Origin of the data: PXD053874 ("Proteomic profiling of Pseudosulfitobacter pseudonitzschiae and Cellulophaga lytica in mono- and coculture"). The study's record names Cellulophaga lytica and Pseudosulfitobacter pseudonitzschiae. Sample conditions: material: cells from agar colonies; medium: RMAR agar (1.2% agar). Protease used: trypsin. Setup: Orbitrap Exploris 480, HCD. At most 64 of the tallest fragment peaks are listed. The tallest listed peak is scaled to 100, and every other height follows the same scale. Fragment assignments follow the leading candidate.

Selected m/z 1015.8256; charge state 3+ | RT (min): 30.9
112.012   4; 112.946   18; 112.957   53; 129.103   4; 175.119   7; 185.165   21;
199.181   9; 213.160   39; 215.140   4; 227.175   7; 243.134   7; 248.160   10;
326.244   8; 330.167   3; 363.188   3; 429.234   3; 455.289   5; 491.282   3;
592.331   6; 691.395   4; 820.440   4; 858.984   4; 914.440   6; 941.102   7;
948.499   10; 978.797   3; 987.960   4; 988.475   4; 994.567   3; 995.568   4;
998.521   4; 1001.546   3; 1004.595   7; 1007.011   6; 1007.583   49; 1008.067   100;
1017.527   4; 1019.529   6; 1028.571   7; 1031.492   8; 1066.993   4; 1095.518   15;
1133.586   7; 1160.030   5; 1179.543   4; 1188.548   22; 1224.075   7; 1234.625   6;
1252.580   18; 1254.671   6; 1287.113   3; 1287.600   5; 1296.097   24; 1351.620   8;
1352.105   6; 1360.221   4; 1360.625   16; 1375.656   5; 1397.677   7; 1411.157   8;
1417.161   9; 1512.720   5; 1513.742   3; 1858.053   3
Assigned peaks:
ion	m/z
y2	248.160
y3	363.188
y4	491.282
y5	592.331
y6	691.395
y7	820.440
y9	948.499
y10	1019.529
y11	1133.586
y12	1234.625
y13	1397.677
y14	1512.720
y17^2+	914.440
y18^2+	987.960
y19^2+	1031.492
y20^2+	1066.993
y21^2+	1095.518
y22^2+	1160.030
y23^2+	1188.548
y24^2+	1224.075
y25^2+	1252.580
y26^2+	1296.097
y27^2+	1360.625
y28^2+	1417.161
b2	213.160
b3	326.244
b4	455.289
y1-H2O	129.103
y23-H2O^2+	1179.543
y27-H2O^2+	1351.620
y27-NH3^2+	1352.105
b14-H2O	1287.600
a2	185.165
int LI-CO	199.181
int IE-CO	215.140
int LI	227.175
int IE	243.134
int IES	330.167
Interpretation: VLIESGAGEGASFSDLDYTNAGAEVTKDTK
Confidence in the match: high
Could also be: none in contention
Modified residues: none; Elemental formula: C130H205N33O51; Precursor error: +2.9 ppm; Precursor neutral mass: 3044.455 Da; Stretches of unproven order: V1-L2, S14-L16, G22-A23, T29-K30
Probably mixed in: QAVPLLRPESPIVGTGLER (2+, m/z 1016.58): y1 175.119, b9 1004.595, y10 1028.571, y12 1254.671, b18 1858.053